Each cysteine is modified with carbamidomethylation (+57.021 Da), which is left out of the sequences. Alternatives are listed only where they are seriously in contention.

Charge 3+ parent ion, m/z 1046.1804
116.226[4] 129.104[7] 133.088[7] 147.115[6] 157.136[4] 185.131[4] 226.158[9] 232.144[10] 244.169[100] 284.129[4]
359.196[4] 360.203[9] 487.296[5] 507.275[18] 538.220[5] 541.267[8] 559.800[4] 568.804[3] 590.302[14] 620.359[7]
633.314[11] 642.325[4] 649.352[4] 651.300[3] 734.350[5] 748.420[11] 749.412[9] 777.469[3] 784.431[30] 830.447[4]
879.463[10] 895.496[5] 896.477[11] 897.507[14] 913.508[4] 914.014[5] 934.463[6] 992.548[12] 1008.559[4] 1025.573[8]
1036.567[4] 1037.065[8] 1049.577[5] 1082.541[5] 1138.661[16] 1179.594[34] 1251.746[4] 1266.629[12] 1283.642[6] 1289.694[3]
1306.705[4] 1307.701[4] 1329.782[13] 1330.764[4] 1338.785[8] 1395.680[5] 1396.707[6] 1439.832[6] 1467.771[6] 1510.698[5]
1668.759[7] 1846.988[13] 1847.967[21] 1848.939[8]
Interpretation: AIAAGGHAVMLGSM[Oxidation]LAGTDESPGEFEIFQGR at M+1 - 99%
PTMs: oxidation on M14
Chemical formula: C135H211N37O45S2
Monoisotopic mass: 3134.4801 Da
Bond coverage: 19 of 30
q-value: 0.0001
Protein match: Inosine-5'-monophosphate dehydrogenase (guaB, A0AAW9K2J8)
Location: 355-385
Labelled peaks:
116.226[4] [?] 129.104[7] [?] 133.088[7] [?] 147.115[6] [?] 157.136[4] [a2] 185.131[4] [b2] 226.158[9] [?] 232.144[10] [y2] 244.169[100] [?] 284.129[4] [PGE internal]
359.196[4] [?] 360.203[9] [y3] 487.296[5] [?] 507.275[18] [y4] 538.220[5] [?] 541.267[8] [?] 559.800[4] [b13-H2O²⁺] 568.804[3] [b13²⁺] 590.302[14] [y10²⁺] 620.359[7] [y5]
633.314[11] [b14-H2O²⁺] 642.325[4] [b14²⁺] 649.352[4] [b8] 651.300[3] [?] 734.350[5] [?] 748.420[11] [b9] 749.412[9] [?] 777.469[3] [?] 784.431[30] [?] 830.447[4] [?]
879.463[10] [b10] 895.496[5] [?] 896.477[11] [y7] 897.507[14] [?] 913.508[4] [?] 914.014[5] [?] 934.463[6] [?] 992.548[12] [b11] 1008.559[4] [?] 1025.573[8] [?]
1036.567[4] [?] 1037.065[8] [?] 1049.577[5] [b12] 1082.541[5] [y9] 1138.661[16] [?] 1179.594[34] [y10] 1251.746[4] [?] 1266.629[12] [y11] 1283.642[6] [b14] 1289.694[3] [?]
1306.705[4] [?] 1307.701[4] [?] 1329.782[13] [?] 1330.764[4] [?] 1338.785[8] [?] 1395.680[5] [y12] 1396.707[6] [?] 1439.832[6] [?] 1467.771[6] [b16] 1510.698[5] [y13]
1668.759[7] [y15] 1846.988[13] [?] 1847.967[21] [?] 1848.939[8] [?]

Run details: Protein cleavage by trypsin. Mass spectrometer Q Exactive HF-X, fragmentation HCD.